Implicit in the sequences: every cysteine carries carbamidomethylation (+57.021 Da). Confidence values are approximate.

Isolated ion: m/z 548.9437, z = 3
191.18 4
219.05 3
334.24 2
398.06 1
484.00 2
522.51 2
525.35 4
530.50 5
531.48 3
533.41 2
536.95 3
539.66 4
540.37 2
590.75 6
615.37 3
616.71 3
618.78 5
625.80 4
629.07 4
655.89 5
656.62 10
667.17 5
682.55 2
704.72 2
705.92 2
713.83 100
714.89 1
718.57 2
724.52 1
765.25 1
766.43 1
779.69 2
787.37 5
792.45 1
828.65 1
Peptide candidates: {"AFDMDVLYTGPNR[Label:13C(6)15N(4)]K[Label:13C(6)15N(2)]": "99%"}
Monoisotopic mass: 1643.8096 Da; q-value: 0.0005; Organism: Staphylococcus aureus; Neutral mass: 1643.809 Da; Stretches of unproven order: Y8-K14
Assignments:
- a2, 191.18
- b2, 219.05
- b3, 334.24
- y8 2+, 484.00
- y9 2+, 533.41
- y10 2+, 590.75
- y11 2+, 656.62
- y12 2+, 713.83
- y13 2+, 787.37
- b7, 792.45

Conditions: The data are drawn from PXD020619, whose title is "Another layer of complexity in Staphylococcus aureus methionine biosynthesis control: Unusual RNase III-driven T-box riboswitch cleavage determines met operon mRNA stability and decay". This sample is of Staphylococcus aureus subsp. aureus str. Newman origin. Recorded for this sample: strain: Newman; material: cells; medium: chemically defined medium without methionine; treatment: methionine addition after methionine deprivation; dose: 10 mM methionine. Peptides were produced with trypsin as the protease. The fragment scans are low resolution (about ±0.5 m/z).